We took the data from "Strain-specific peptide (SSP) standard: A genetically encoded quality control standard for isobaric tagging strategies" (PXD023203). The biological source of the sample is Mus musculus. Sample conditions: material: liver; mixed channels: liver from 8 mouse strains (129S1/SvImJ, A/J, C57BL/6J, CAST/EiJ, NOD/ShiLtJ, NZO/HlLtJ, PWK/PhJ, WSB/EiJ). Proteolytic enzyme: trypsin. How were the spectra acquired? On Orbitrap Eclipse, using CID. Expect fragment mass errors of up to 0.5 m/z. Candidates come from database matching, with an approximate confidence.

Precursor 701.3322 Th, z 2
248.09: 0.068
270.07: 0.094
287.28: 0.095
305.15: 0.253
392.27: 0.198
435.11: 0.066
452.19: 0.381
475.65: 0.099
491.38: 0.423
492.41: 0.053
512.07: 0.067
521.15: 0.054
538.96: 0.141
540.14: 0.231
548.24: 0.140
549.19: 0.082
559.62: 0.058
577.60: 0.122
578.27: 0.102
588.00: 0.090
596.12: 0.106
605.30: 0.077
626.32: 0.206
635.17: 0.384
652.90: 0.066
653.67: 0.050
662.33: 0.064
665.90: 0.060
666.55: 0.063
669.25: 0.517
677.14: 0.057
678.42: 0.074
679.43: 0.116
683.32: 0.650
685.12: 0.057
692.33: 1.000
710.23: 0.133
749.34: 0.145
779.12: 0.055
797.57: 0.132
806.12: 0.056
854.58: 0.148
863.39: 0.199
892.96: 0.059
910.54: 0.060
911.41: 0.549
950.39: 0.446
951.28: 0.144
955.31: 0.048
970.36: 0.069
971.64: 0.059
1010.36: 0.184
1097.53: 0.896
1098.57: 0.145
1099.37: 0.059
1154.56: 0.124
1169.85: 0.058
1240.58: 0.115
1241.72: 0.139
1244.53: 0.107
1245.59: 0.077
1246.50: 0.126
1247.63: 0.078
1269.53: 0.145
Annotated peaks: 248.09 [y2 +DN] | 305.15 [y3 +G] | 452.19 [y4 +F] | 538.96 [y5 +S] | 596.12 [y6 +G] | 710.23 [y8 +GG] | 911.41 [y11 +GGS] | 1010.36 [y12 +V] | 392.27 [b1 +[+304.2071]-S] | 491.38 [b2 +V] | 548.24 [b3 +G] | 605.30 [b4 +G] | 749.34 [b6 +SG] | 863.39 [b8 +GG] | 950.39 [b9 +S] | 1097.53 [b10 +F] | 1154.56 [b11 +G] | 1269.53 [b12 +D] | 435.11 [y4-NH3] | 521.15 [y5-H2O] | 578.27 [y6-H2O] | 779.12 [y9-H2O] | 492.41 [b2 13C] | 951.28 [b9 13C] | 1098.57 [b10 13C]
Possible identities:
#1 [+304.2071]-SVGGSGGGSFGDN, probability 99%
Modified residues: a TMTpro tag on the N-terminus; Molecular formula: C51[13C]7H89N15[15N]2O23; Error: +0.4 ppm; Bond coverage: 12 of 12; Precursor neutral mass: 1400.650 Da; Peptide ends: one end was not made by the enzyme; Order not shown by the fragments: none